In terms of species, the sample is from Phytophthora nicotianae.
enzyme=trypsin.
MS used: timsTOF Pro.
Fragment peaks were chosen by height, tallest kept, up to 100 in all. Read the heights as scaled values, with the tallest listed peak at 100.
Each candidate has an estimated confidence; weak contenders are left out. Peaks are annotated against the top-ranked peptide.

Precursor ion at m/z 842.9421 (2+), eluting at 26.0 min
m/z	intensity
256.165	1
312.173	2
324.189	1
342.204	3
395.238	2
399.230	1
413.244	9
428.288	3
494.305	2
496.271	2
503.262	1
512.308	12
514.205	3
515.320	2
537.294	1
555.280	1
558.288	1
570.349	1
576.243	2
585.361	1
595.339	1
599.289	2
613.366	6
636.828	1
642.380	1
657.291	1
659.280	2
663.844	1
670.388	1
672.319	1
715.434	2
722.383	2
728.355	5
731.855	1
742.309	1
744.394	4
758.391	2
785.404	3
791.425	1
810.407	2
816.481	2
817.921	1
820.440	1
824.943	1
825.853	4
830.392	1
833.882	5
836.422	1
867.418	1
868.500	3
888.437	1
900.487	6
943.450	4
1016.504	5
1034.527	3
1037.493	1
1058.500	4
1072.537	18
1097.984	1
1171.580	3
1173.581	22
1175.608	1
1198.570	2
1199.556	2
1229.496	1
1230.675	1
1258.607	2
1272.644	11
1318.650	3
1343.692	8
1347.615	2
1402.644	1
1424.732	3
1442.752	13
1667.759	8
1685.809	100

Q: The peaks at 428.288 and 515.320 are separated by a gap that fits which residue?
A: Observed 87.032, residue mass 87.032, matched to serine (S).

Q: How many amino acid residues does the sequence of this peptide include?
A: 17 residues long.

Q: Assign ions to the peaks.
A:
- 1173.581: y12
- 1072.537: y11
- 1442.752: y15
- 512.308: b5
- 1272.644: y13
- 413.244: b4
- 1343.692: y14
- 900.487: y9
- 613.366: b6
- 744.394: y7
- 785.404: b8
- 1424.732: y15-H2O
- 428.288: y4
- 342.204: b3
- 395.238: b4-H2O
- 494.305: b5-H2O
- 515.320: y5
- 636.828: y13++
- 595.339: b6-H2O
- 663.844: y14-NH3++
- 585.361: a6
- 670.388: b7
- 324.189: b3-H2O

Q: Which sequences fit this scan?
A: EIVAVTGDGVNDSPALK - secure

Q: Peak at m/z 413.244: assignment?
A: The peak at m/z 413.244 is assigned to b4, which represents the first 4 residues (EIVA), charge 1+.

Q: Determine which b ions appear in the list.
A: b3, b4, b5, b6, b7 and b8.

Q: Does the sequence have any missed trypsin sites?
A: Count: 0.